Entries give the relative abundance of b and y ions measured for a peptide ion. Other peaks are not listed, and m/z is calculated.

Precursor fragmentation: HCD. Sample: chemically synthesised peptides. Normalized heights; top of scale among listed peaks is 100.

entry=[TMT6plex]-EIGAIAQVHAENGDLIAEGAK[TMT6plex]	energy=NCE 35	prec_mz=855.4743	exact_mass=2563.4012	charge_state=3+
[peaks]
359.2128(23) <b1>
376.2757(34) <y1>
447.3128(11) <y2>
472.2969(13) <b2>
504.3343(57) <y3>
529.3184(12) <b3>
574.8349(40) <b9++>
600.3555(61) <b4>
610.3535(21) <b10++>
633.3769(36) <y4>
674.8748(16) <b11++>
704.4140(83) <y5>
713.4395(70) <b5>
731.8962(10) <b12++>
760.4069(7) <b13++>
777.4097(5) <y13++>
784.4766(57) <b6>
817.4981(36) <y6>
817.9204(45) <b14++>
874.4625(12) <b15++>
912.5352(100) <b7>
930.5822(27) <y7>
931.0045(4) <b16++>
1011.6036(75) <b8>
1045.6091(8) <y8>
1102.6306(18) <y9>
1148.6625(7) <b9>
1216.6735(17) <y10>
1219.6996(2) <b10>
1345.7161(18) <y11>
1348.7422(2) <b11>
1416.7532(19) <y12>
1553.8121(9) <y13>
1634.8336(2) <b14>

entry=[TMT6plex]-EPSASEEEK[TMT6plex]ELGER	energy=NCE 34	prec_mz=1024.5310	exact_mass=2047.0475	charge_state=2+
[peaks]
175.1190(20) <y1>
304.1616(1) <y2>
359.2128(100) <b1>
361.1830(4) <y3>
456.2656(4) <b2>
474.2671(16) <y4>
543.2976(4) <b3>
545.3087(1) <y7++>
603.3097(3) <y5>
609.8300(2) <y8++>
614.3347(6) <b4>
701.3668(3) <b5>
717.8673(1) <y10++>
723.3798(1) <b9++>
753.3859(2) <y11++>
787.9011(3) <b10++>
830.4093(5) <b6>
845.4283(52) <y13++>
872.9539(2) <b12++>
937.4752(7) <b13++>
959.4519(5) <b7>
1088.4945(6) <b8>
1089.6101(5) <y7>
1218.6527(3) <y8>
1434.7274(2) <y10>
1505.7645(1) <y11>
1689.8492(9) <y13>
1873.9431(1) <b13>

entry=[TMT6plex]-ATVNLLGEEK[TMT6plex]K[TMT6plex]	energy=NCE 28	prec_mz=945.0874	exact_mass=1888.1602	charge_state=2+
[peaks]
301.2073(45) <b1>
376.2757(38) <y1>
402.2550(53) <b2>
501.3234(44) <b3>
524.8238(7) <y5++>
581.3658(8) <y6++>
615.3663(67) <b4>
637.9078(6) <y7++>
694.9293(16) <y8++>
728.4504(60) <b5>
733.5336(38) <y2>
744.4635(7) <y9++>
757.4531(12) <b10++>
794.9874(21) <y10++>
841.5345(49) <b6>
862.5762(31) <y3>
898.5559(10) <b7>
991.6188(12) <y4>
1027.5985(18) <b8>
1048.6403(100) <y5>
1156.6411(20) <b9>
1161.7244(61) <y6>
1274.8083(20) <y7>
1388.8513(49) <y8>
1487.9198(24) <y9>
1513.8990(10) <b10>
1588.9674(23) <y10>

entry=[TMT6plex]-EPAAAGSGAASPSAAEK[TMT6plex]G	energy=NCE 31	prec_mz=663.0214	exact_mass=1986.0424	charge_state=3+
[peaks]
359.2128(9) <b1>
433.2972(21) <y2>
444.7531(65) <y7++>
488.2691(15) <y8++>
527.3027(9) <b3>
562.3398(26) <y3>
598.3398(27) <b4>
633.3769(34) <y4>
659.8436(2) <y13++>
669.3769(24) <b5>
704.4140(21) <y5>
726.3984(10) <b6>
791.4460(24) <y6>
813.4304(13) <b7>
870.4518(20) <b8>
888.4988(100) <y7>
941.4890(22) <b9>
975.5308(27) <y8>
1012.5261(19) <b10>
1046.5680(10) <y9>
1099.5581(25) <b11>